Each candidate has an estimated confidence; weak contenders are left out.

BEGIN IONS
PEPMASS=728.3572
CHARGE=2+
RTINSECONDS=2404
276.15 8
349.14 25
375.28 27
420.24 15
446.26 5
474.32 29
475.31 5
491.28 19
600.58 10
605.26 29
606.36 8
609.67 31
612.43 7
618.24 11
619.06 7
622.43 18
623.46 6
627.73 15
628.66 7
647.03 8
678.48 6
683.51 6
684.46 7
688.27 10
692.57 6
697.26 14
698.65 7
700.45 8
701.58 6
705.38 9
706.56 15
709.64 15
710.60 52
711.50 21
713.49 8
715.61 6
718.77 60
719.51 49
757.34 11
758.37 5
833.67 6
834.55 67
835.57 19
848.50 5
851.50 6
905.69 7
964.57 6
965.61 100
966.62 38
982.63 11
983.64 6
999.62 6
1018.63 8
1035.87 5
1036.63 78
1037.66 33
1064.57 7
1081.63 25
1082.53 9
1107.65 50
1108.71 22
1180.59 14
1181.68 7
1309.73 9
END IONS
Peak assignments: 276.15 is y2, 349.14 is b3, 375.28 is y3, 420.24 is b4, 474.32 is y4 or b5-NH3, 491.28 is b5, 605.26 is y5 or b6-NH3, 622.43 is b6, 623.46 is b6 M+1, 647.03 is y12++, 705.38 is b7-H2O, 719.51 is precursor-H2O++, 834.55 is y7, 835.57 is y7 M+1, 851.50 is b8, 964.57 is b9-H2O, 965.61 is y8, 966.62 is y8 M+1, 982.63 is b9, 983.64 is b9 M+1, 1018.63 is y9-H2O, 1036.63 is y9, 1037.66 is y9 M+1, 1064.57 is b10-NH3, 1081.63 is b10, 1082.53 is b10 M+1, 1107.65 is y10, 1108.71 is y10 M+1, 1180.59 is b11, 1181.68 is b11 M+1, 1309.73 is b12
Proposed sequence: YGQAAMTQMVVEK (high, 90%)
Formula: C62H102N16O20S2
Precursor mass error: +6.9 ppm
Explained intensity: 65%
Cleavages seen: 10 of 12
Order not fixed by the main ion series: G2-Q3, T7-Q8

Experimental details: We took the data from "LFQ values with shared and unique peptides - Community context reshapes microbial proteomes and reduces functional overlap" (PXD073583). Synthetic consortia of gut-derived bacteria were grown as single cultures, pairwise cultures and four-member communities in YCFA medium with wheat straw fiber or fructose as the carbon source. Proteomes of cell pellets and supernatants were profiled to test how community partners, versus carbon source, shape each species' protein abundance and functional overlap. Cell pellets sonicated, proteins separated by SDS-PAGE with in-gel digestion, or S-Trap plus basic pH reversed-phase fractionation for pairwise pellets; supernatants enriched with StrataClean beads then gel. C18 nanoLC, CID data-dependent MS/MS on LTQ Orbitrap, Velos Pro or Elite. Experimental condition: medium: YCFA medium. Protease: trypsin. Fragmented by CID. The fragment scans are low resolution (about ±0.5 m/z).